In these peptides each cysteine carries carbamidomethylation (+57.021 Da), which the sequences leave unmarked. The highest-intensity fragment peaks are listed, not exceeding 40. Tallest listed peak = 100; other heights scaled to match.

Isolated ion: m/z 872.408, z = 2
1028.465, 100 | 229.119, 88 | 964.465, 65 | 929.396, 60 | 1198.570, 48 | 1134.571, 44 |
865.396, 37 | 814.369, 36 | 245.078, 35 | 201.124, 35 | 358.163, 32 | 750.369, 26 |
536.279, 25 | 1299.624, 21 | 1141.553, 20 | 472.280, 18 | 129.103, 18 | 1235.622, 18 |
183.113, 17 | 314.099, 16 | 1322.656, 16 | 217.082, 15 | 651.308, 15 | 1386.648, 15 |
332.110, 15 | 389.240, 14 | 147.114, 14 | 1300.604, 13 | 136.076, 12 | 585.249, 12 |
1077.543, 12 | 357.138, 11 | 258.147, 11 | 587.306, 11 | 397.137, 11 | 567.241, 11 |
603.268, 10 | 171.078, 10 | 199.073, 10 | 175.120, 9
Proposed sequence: LDESTGIVDYDM(+15.99)LEK
Probability: 99%
Other possibilities: none in contention
PTMs: oxidation on M12; Chemical formula: C74H118N16O30S; Matched intensity: 91%; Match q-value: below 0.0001; Observed mass: 1742.801 Da; Order not fixed by the main ion series: L1-D2, L13-E14
Annotation: 147.114 y1, 389.240 y3, 536.279 y4, 651.308 y5, 814.369 y6, 929.396 y7, 1028.465 y8, 1141.553 y9, 1198.570 y10, 1299.624 y11, 1386.648 y12, 229.119 b2, 358.163 b3, 603.268 b6, 129.103 y1-H2O, 258.147 y2-H2O, 472.280 y4-CH4SO, 587.306 y5-CH4SO, 750.369 y6-CH4SO, 865.396 y7-CH4SO, 964.465 y8-CH4SO, 1134.571 y10-CH4SO, 1235.622 y11-CH4SO, 1322.656 y12-CH4SO, 585.249 b6-H2O, 201.124 a2, 199.073 internal ES-H2O, 217.082 internal ES, 245.078 internal DE, 314.099 internal DES-H2O, 332.110 internal DES, 136.076 immonium Y

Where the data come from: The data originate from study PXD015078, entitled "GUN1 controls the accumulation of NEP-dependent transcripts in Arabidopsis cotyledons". Taxon: Arabidopsis thaliana. Conditions of this sample: strain: Col-0; genotype: wild type; material: seedlings (cotyledons); treatment: none (no lincomycin); time: 6 days after sowing; extract: soluble protein fraction. Digested with trypsin. Tandem mass spectra were obtained on Q Exactive.